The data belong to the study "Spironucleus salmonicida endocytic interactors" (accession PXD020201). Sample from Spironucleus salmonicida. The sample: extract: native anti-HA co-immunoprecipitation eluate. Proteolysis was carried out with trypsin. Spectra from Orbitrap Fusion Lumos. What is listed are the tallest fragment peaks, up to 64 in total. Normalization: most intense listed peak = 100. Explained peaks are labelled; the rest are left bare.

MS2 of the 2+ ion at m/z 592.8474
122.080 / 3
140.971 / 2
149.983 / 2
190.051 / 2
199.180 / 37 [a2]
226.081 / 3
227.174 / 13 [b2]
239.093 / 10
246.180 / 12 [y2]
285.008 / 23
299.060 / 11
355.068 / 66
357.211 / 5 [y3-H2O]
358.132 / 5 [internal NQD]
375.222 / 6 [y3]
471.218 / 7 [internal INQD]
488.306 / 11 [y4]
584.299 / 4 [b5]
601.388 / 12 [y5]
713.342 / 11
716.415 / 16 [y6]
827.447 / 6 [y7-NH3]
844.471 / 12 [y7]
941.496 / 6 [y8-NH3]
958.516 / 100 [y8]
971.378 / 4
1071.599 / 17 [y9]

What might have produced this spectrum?
IINQDLLEVK
Certainty: 0.99
Also possible: nothing close

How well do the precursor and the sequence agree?
With a calculated m/z of 592.8479, the error comes to -0.8 ppm.

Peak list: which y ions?
y2, y3, y4, y5, y6, y7, y8 and y9.

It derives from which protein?
Uncharacterized protein (SS50377_17736, V6LEN3), residues 431 to 440.